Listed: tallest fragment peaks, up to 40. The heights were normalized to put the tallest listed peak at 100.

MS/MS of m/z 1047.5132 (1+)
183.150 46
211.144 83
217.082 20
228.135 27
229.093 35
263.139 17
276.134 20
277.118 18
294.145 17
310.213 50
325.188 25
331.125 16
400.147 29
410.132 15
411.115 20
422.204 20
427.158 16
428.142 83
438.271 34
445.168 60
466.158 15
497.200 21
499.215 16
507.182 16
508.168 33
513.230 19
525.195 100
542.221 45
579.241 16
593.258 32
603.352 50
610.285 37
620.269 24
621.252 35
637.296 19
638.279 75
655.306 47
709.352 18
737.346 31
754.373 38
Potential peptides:
  SENNPLVQF - 99%
Chemical formula: C46H70N12O16
Precursor error: +2.5 ppm
Cleavages seen: 6 of 8
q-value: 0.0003
Organism: Homo sapiens
Neutral mass: 1046.506 Da
Identified fragments:
183.150 46 internal-PL-CO
211.144 83 internal-PL
217.082 20 b2
228.135 27 internal-VQ
229.093 35 internal-NN
263.139 17 unassigned
276.134 20 y2-H2O
277.118 18 unassigned
294.145 17 y2
310.213 50 internal-PLV
325.188 25 internal-NPL
331.125 16 b3
400.147 29 unassigned
410.132 15 unassigned
411.115 20 unassigned
422.204 20 unassigned
427.158 16 b4-H2O
428.142 83 b4-NH3
438.271 34 internal-PLVQ
445.168 60 b4
466.158 15 unassigned
497.200 21 unassigned
499.215 16 unassigned
507.182 16 unassigned
508.168 33 unassigned
513.230 19 unassigned
525.195 100 b5-NH3
542.221 45 b5
579.241 16 unassigned
593.258 32 unassigned
603.352 50 y5
610.285 37 unassigned
620.269 24 unassigned
621.252 35 unassigned
637.296 19 b6-H2O
638.279 75 b6-NH3
655.306 47 b6
709.352 18 unassigned
737.346 31 b7-NH3
754.373 38 b7

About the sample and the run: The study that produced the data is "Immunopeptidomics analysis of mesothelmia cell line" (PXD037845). Sample source (organism): Homo sapiens. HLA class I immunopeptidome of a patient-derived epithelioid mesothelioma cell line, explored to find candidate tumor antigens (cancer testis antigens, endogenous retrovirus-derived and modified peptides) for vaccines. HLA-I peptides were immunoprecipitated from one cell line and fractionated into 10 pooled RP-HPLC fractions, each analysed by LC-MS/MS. Digestion enzyme: none used. Tandem mass spectra were obtained on Orbitrap Fusion.